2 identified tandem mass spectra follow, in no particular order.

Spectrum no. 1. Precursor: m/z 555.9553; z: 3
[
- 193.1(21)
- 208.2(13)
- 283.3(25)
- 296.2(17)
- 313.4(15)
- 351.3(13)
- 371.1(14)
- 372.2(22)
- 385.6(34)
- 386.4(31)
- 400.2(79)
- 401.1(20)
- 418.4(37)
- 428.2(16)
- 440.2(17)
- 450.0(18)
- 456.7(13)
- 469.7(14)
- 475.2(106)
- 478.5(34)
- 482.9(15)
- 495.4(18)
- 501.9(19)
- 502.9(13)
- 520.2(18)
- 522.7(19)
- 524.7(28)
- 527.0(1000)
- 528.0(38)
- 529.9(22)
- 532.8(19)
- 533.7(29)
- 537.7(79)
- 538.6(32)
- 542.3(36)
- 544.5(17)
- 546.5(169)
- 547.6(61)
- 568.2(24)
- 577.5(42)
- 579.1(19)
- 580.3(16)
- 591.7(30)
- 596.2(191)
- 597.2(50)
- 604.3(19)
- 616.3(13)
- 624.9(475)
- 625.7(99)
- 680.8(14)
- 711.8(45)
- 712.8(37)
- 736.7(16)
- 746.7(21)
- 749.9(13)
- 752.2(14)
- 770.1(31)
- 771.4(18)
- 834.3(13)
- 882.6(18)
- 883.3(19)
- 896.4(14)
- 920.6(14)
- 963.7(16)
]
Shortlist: {"ENC[+71.0371]PVPGKPGEAVAAR": "90%"}
Identified fragments:
| m/z | ion |
|---|---|
| 478.5 | y10++ |
| 527.0 | y11++ |
| 624.9 | y13++ |
| 475.2 | y14+++ |
| 418.4 | b3 |
| 746.7 | b15++ |
| 400.2 | b3-H2O |
| 596.2 | b5-H2O |
| 401.1 | b3-H2O 13C |
| 597.2 | b5-H2O 13C |

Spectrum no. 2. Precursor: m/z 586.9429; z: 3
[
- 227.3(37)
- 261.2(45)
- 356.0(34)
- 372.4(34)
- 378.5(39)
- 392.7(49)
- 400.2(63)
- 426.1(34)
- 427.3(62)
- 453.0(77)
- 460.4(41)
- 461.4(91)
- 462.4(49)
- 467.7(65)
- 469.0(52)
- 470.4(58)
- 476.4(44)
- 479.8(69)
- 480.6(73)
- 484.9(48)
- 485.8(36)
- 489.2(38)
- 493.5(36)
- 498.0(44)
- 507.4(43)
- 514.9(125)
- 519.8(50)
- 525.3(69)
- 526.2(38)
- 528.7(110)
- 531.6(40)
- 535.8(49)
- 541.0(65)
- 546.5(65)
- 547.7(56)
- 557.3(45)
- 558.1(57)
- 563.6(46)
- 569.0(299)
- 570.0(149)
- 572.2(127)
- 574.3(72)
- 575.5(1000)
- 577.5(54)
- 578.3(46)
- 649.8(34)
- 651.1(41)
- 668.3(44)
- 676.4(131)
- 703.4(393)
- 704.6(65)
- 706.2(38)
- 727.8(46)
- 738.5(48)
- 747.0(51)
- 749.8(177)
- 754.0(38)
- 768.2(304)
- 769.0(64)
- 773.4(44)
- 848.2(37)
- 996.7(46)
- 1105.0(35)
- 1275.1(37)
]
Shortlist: {"SHGKDEEC[+71.0371]VLEAENK": "90%"}
Identified fragments:
| m/z | ion |
|---|---|
| 261.2 | y2 |
| 461.4 | y4 |
| 703.4 | y6 |
| 768.2 | y13++ |
| 525.3 | b5 |
| 528.7 | b9++ |
| 749.8 | b13++ |
| 572.2 | y5-H2O |
| 507.4 | b5-H2O |
| 676.4 | b12-H2O++ |

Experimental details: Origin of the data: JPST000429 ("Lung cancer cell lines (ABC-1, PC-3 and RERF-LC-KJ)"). Taxonomy: Homo sapiens. Experimental condition: strain: ABC-1; material: cells; health: lung adenocarcinoma. Cleavage enzyme: trypsin. The spectra come from LTQ Orbitrap, and fragmentation was by CID. Fragments were measured at unit resolution, so match them within 0.5 m/z.